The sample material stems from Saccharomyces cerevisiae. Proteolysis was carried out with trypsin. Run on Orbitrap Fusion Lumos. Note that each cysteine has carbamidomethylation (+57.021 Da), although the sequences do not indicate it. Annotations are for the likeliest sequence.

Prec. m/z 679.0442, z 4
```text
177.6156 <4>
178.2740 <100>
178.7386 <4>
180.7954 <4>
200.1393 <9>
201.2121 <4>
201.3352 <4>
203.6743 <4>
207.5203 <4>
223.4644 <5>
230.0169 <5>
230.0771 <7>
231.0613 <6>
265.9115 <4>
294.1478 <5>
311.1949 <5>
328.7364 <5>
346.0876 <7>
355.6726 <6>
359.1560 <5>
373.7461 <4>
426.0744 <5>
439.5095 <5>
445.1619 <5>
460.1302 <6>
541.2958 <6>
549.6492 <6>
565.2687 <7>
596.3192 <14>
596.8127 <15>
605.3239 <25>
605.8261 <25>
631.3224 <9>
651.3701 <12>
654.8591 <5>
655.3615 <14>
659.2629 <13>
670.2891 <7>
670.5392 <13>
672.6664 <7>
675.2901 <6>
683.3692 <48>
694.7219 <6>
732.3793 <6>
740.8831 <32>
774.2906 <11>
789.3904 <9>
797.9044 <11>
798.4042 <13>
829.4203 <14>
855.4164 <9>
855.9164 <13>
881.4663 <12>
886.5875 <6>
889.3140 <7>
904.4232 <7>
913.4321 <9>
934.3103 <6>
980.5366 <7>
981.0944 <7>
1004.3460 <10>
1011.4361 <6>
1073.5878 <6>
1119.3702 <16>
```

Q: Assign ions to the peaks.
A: 200.1393 b_2 | 230.0771 internal-DN | 231.0613 internal-DD | 294.1478 y_2 | 346.0876 internal-DDD | 359.1560 internal-KDD | 445.1619 b_8++ | 460.1302 internal-DDND | 541.2958 y_9++ | 596.3192 y_10-H2O++ | 596.8127 y_10-NH3++ | 605.3239 y_10++ | 605.8261 y_10++ iso1 | 631.3224 y_5 | 651.3701 y_12-CH4SO++ | 654.8591 y_11++ | 659.2629 b_6 | 683.3692 y_12++ | 694.7219 b_13-NH3++ | 740.8831 y_13++ | 774.2906 b_7 | 789.3904 y_14-NH3++ | 797.9044 y_14++ | 798.4042 y_14++ iso1 | 855.4164 y_15++ | 855.9164 y_15++ iso1 | 881.4663 y_7 | 889.3140 b_8 | 904.4232 y_16-NH3++ | 980.5366 y_8 | 1004.3460 b_9 | 1119.3702 b_10

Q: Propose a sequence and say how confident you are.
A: AKDDNDDDDDNDGVQTVHITHVM[+15.9949]K
Probability correct: 0.99
Not ruled out: none close

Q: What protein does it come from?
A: Origin recognition complex subunit 1 (ORC1, P54784), residues 757 to 780.